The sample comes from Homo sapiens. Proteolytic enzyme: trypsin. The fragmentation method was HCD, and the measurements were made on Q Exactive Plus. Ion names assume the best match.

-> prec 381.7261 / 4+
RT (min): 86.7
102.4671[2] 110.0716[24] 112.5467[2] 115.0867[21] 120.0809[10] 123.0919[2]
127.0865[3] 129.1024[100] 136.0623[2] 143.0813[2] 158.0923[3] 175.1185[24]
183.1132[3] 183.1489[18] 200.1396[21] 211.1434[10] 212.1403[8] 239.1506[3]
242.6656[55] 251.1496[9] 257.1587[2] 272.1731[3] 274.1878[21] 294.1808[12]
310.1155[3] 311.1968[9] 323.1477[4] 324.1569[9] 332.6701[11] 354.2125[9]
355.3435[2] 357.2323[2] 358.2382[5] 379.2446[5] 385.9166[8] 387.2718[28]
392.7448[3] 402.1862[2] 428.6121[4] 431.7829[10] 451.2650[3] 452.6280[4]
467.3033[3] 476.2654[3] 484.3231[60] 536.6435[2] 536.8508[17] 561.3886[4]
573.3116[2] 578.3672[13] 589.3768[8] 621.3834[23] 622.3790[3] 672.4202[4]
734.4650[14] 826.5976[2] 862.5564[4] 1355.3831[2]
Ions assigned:
175.1185  y(1) +R
274.1878  y(2) +V
387.2718  y(3) +L
484.3231  y(4) +P
242.6656  y(4) 2+
621.3834  y(5) +H
311.1968  y(5) 2+
734.4650  y(6) +I
862.5564  y(7) +K
431.7829  y(7) 2+
536.8508  y(9) 2+ +PL
358.2382  y(9) 3+
143.0813  b(2) +AA
158.0923  y(1)-NH3
257.1587  y(2)-NH3
467.3033  y(4)-NH3
578.3672  y(10)-H3PO4 2+
127.0865  b(3)-H2O 2+
354.2125  b(4)-H3PO4
451.2650  b(5)-H3PO4
323.1477  b(6)-NH3 2+
115.0867  a(2)
357.2323  prec-H3PO4 4+
183.1489  internal PL-CO
200.1396  internal AK
211.1434  internal PL
251.1496  internal IH
310.1155  internal KT[Phospho]
379.2446  internal KIH
589.3768  internal PLKIH
110.0716  imm(H)
Suggested sequence: AAKT[Phospho]PLKIHPLVR (confident)
Precursor error: +0.3 ppm
Explained intensity: 67%
Bond coverage: 9 of 12
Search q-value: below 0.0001
Source protein: Metastasis-associated protein MTA2 (MTA2, O94776)
Residues: 502-514
Protein's organism: Homo sapiens
Precursor neutral mass: 1522.875 Da
Order not shown by the fragments: K3-T4, P5-L6